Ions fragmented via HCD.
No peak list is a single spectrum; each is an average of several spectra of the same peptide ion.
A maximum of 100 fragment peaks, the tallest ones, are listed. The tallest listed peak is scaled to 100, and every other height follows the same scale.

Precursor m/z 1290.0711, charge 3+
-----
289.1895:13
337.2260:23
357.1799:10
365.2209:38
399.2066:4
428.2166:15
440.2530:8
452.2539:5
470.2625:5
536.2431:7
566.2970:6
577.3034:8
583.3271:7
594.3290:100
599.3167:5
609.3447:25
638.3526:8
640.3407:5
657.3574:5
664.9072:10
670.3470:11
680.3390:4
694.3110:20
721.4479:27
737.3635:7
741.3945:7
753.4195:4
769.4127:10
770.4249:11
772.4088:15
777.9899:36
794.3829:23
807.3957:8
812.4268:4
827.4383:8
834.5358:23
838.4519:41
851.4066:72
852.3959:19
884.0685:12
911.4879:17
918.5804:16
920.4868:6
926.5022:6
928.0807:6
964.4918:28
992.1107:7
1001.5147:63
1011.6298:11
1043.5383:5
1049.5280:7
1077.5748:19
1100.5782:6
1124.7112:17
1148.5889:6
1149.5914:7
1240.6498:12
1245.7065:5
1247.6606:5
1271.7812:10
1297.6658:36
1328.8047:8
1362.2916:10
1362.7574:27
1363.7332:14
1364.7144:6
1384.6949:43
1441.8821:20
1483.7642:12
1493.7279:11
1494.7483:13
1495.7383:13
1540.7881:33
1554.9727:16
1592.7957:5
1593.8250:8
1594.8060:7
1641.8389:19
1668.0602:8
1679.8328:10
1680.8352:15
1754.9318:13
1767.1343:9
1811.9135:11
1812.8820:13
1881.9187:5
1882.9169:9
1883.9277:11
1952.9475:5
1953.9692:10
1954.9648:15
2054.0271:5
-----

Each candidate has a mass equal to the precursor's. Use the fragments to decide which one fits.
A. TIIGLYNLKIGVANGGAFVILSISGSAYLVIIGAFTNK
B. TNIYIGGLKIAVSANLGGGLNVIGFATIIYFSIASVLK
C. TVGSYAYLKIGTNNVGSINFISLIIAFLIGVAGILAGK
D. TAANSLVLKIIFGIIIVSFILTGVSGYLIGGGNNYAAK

Result: D, TAANSLVLKIIFGIIIVSFILTGVSGYLIGGGNNYAAK. Counting the matched b and y ions gives 2 for A, 1 for B, 3 for C and 30 for D.

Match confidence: 99%
Peak identities: {"y(3)": 289.1895, "y(4)": 452.2539, "y(5)": 566.2970, "y(6)": 680.3390, "y(7)": 737.3635, "y(8)": 794.3829, "y(9)": 851.4066, "y(10)": 964.4918, "y(11)": 1077.5748, "y(12)": 1240.6498, "y(13)": 1297.6658, "y(14)": 1384.6949, "y(15)": 1483.7642, "y(16)": 1540.7881, "y(17)": 1641.8389, "y(18)": 1754.9318, "b(7)": 657.3574, "b(10)": 1011.6298, "b(11)": 1124.7112, "b(12)": 1271.7812, "b(13)": 1328.8047, "b(13)^2+": 664.9072, "b(14)": 1441.8821, "b(14)^2+": 721.4479, "b(15)": 1554.9727, "b(15)^2+": 777.9899, "b(16)": 1668.0602, "b(16)^2+": 834.5358, "b(17)": 1767.1343, "b(17)^2+": 884.0685, "b(7)-17": 640.3407, "b(8)-17": 753.4195, "b(18)-18^2+": 918.5804, "b(19)-18^2+": 992.1107, "y(9) 13C": 852.3959}